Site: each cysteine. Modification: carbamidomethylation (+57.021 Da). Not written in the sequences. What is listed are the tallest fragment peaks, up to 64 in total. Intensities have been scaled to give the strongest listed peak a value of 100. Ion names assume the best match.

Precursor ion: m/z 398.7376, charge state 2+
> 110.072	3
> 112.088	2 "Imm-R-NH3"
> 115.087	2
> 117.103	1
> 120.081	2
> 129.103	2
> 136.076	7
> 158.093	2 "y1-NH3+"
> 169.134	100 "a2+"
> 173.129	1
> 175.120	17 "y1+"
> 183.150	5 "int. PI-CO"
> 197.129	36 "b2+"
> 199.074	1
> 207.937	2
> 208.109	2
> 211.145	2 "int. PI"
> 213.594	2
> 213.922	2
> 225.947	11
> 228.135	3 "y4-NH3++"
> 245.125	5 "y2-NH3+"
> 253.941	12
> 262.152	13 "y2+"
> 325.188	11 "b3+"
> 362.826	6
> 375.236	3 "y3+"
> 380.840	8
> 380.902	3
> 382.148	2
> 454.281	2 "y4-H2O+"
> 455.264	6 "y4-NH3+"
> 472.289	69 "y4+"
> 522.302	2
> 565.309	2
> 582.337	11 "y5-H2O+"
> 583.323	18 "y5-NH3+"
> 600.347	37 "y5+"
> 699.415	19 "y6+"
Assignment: PVQPISR
Confidence in the match: 0.99
Mods: none
Monoisotopic mass: 795.4603 Da
Error: +0.5 ppm
Intensity explained: 83%
Cleavages seen: 6 of 6
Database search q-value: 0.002
Protein match: Scleritin (I1VRM5)
Protein positions: 134-140
Order not fixed by the main ion series: none

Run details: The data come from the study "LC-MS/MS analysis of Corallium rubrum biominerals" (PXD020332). The sample derives from Corallium rubrum. Recorded for this sample: material: sclerites; extract: insoluble organic matrix (acetic acid insoluble); setting: aquarium-cultured colonies, 18 °C seawater. The digest was prepared with trypsin. Source instrument: Q Exactive HF.